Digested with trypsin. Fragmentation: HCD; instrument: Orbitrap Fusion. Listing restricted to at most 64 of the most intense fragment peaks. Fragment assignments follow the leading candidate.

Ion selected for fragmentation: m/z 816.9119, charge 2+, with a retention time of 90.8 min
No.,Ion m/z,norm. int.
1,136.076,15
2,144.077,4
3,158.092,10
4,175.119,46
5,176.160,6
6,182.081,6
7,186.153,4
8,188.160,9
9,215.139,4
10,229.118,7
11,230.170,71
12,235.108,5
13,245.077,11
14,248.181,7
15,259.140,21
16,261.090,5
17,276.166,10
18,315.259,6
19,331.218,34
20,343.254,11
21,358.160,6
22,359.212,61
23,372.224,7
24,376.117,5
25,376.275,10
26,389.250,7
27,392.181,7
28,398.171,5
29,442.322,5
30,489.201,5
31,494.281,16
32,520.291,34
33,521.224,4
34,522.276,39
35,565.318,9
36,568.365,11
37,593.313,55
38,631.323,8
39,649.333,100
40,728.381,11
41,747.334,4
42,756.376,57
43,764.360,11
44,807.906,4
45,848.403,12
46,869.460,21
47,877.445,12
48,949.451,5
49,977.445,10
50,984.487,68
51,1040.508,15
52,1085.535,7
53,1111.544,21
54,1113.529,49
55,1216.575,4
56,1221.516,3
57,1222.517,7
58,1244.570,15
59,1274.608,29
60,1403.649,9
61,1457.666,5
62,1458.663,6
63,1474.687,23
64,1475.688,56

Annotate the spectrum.
m/z 175.119: y1 +R
m/z 276.166: y2 +T
m/z 389.250: y3 +L
m/z 520.291: y4 +M
m/z 649.333: y5 +E
m/z 764.360: y6 +D
m/z 877.445: y7 +L
m/z 1040.508: y8 +Y
m/z 1111.544: y9 +A
m/z 1274.608: y10 +Y
m/z 359.212: b1 +[TMT6plex]-E
m/z 522.276: b2 +Y
m/z 593.313: b3 +A
m/z 756.376: b4 +Y
m/z 869.460: b5 +L
m/z 984.487: b6 +D
m/z 1113.529: b7 +E
m/z 1244.570: b8 +M
m/z 158.092: y1-NH3
m/z 259.140: y2-NH3
m/z 372.224: y3-NH3
m/z 631.323: y5-H2O
m/z 747.334: y6-NH3
m/z 331.218: a1
m/z 494.281: a2
m/z 565.318: a3
m/z 728.381: a4
m/z 1085.535: a7
m/z 1216.575: a8
m/z 807.906: parent-H2O++
m/z 215.139: internal LT
m/z 229.118: internal LD
m/z 235.108: internal YA
m/z 245.077: internal DE
m/z 261.090: internal EM
m/z 358.160: internal LDE
m/z 376.117: internal DEM
m/z 392.181: internal YLD
m/z 398.171: internal YAY
m/z 489.201: internal LDEM
m/z 521.224: internal YLDE
m/z 136.076: immonium Y
m/z 230.170: whole tag

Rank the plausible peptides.
[TMT6plex]-EYAYLDEMLTR
Chance of being right: 99%

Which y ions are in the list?
y1, y2, y3, y4, y5, y6, y7, y8, y9 and y10.

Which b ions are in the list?
b1, b2, b3, b4, b5, b6, b7 and b8.

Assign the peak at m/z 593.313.
m/z: 593.313 | Ion: b3 | Description: the first 3 residues (EYA), charge 1+